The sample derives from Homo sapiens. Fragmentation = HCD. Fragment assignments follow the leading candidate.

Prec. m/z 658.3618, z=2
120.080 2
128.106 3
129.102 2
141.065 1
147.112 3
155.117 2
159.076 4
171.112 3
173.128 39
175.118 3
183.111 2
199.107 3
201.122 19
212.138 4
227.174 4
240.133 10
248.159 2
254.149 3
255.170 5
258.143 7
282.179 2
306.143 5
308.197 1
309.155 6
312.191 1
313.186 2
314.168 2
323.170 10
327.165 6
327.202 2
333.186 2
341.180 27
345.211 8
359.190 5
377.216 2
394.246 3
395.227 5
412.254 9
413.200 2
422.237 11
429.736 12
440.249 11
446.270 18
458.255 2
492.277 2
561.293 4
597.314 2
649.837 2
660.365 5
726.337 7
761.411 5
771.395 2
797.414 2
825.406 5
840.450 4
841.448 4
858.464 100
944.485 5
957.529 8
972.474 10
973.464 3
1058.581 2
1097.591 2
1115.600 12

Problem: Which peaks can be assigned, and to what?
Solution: 858.464 -> y8+, 173.128 -> a2+, 341.180 -> b4-H2O+, 201.122 -> b2+, 446.270 -> y4+, 1115.600 -> y11+, 429.736 -> y8++, 440.249 -> b5-H2O+, 240.133 -> b3-H2O+, 957.529 -> y9+, 258.143 -> b3+, 359.190 -> b4+, 660.365 -> y6+, 761.411 -> y7+, 841.448 -> y8-H2O+ isotope, 561.293 -> y5+, 159.076 -> int(GT), 840.450 -> y8-H2O+, 199.107 -> int(PT), 171.112 -> int(IG), 175.118 -> y1+, 458.255 -> b5+, 1058.581 -> y10+, 1097.591 -> y11-H2O+, 183.111 -> b2-H2O+, 333.186 -> y3+, 413.200 -> int(PTVD), 141.065 -> int(GT-H2O)

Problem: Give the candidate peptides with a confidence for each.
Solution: SIGTVPTVDLASR (near certain, 99%)

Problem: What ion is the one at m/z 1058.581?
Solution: The peak at m/z 1058.581 is y10+: the last 10 residues (TVPTVDLASR), charge 1+.

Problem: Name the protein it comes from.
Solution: Alpha/beta hydrolase domain-containing protein 17A (ABHD17A, Q96GS6), residues 190 to 202 (shared; other genes: 1).

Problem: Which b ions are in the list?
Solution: b2, b3, b4 and b5.